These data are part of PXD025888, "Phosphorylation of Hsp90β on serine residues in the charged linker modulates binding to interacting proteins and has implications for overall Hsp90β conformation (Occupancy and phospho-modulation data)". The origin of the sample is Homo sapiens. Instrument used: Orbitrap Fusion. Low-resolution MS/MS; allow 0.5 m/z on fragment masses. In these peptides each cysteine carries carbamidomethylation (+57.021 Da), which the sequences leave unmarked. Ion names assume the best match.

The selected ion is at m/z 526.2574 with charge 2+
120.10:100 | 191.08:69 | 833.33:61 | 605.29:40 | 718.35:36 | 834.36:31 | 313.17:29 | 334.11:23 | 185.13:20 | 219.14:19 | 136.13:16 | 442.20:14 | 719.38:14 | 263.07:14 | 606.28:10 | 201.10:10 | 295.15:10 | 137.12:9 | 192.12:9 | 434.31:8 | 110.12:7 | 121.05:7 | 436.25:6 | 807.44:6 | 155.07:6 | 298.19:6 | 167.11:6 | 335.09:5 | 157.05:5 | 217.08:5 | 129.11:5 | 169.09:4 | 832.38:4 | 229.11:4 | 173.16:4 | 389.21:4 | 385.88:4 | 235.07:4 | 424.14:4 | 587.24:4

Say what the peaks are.
- 120.10: imm F
- 136.13: imm Y
- 167.11: y1-18
- 185.13: y1
- 191.08: a2
- 201.10: b2-18
- 219.14: b2
- 295.15: y2-18
- 313.17: y2
- 334.11: b3
- 424.14: y3-18
- 442.20: y3
- 587.24: y4-18
- 605.29: y4
- 606.28: y4 isotope
- 718.35: y5
- 719.38: y5 isotope
- 833.33: y6
- 834.36: y6 isotope

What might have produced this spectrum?
AFDLYEQR(+10) (almost certain)

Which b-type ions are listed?
b2 and b3.

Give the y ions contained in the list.
y1, y2, y3, y4, y5 and y6.